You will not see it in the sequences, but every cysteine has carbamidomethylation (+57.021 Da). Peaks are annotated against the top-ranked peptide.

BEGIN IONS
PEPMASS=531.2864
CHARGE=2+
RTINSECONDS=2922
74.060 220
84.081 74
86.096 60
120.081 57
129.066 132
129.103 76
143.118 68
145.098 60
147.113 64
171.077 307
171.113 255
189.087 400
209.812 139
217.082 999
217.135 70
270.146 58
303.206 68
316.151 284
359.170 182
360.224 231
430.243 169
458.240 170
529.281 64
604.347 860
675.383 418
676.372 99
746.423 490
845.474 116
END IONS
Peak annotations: 74.060: a1 | 84.081: Imm-K-NH3 | 120.081: Imm-F | 129.103: y1-H2O | 143.118: int(VA-CO) | 147.113: y1 | 171.113: int(VA) | 189.087: a2 | 217.082: b2 | 303.206: y3 | 316.151: b3 | 359.170: int(PFGG) | 360.224: y4 | 458.240: int(PFGGV) | 604.347: y6 | 675.383: y7 | 746.423: y8
Top candidate: TDVAAPFGGVK 99%
Elemental formula: C48H76N12O15
Calculated mass: 1060.5553 Da
Share of listed intensity explained: 79%
Bonds covered: 7 of 10
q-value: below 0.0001

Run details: The digest was prepared with trypsin. Data were collected on Q Exactive.